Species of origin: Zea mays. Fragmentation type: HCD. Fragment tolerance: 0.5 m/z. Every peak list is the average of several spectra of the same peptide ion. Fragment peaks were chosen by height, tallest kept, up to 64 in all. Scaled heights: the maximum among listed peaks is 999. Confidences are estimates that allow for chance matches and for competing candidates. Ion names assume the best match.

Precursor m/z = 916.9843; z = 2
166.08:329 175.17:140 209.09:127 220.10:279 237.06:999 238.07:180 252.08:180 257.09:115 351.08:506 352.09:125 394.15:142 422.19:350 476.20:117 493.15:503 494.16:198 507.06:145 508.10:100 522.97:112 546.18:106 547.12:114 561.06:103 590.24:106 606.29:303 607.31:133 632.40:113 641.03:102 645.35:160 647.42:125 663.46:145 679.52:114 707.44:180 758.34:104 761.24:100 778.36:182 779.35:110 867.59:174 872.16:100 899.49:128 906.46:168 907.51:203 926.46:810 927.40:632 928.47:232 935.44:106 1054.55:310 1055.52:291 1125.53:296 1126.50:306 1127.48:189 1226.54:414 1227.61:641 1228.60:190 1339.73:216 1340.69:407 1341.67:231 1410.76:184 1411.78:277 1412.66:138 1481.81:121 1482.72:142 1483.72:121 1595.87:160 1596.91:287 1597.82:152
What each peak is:
m/z 175.17: y1 +R
m/z 546.18: y4 +QNE
m/z 645.35: y5 +V
m/z 758.34: y6 +L
m/z 926.46: y8 +PA
m/z 1055.52: y9 +Q(+0.98)
m/z 1126.50: y10 +A
m/z 1227.61: y11 +T
m/z 1340.69: y12 +L
m/z 1411.78: y13 +A
m/z 1482.72: y14 +A
m/z 1596.91: y15 +N
m/z 867.59: y16^2 +H
m/z 237.06: b2 +VH
m/z 351.08: b3 +N
m/z 422.19: b4 +A
m/z 493.15: b5 +A
m/z 606.29: b6 +L
m/z 707.44: b7 +T
m/z 778.36: b8 +A
m/z 907.51: b9 +Q(+0.98)
m/z 220.10: b2-NH3
m/z 476.20: b5-NH3
m/z 209.09: a2
m/z 394.15: a4
m/z 352.09: b3 13C
m/z 494.16: b5 13C
m/z 607.31: b6 13C
m/z 779.35: b8 13C
m/z 1127.48: y10 13C
m/z 1228.60: y11 13C
m/z 1341.67: y12 13C
m/z 1412.66: y13 13C
m/z 1483.72: y14 13C
m/z 1597.82: y15 13C
Peptide call: VHNAALTAQ(+0.98)PALVQNER
Conf.: fairly high
Modified residues: deamidation on Q9
Elemental formula: C78H129N25O26
Monoisotopic mass: 1831.9541 Da
Intensity explained: 64%
Cleavages seen: 13 of 16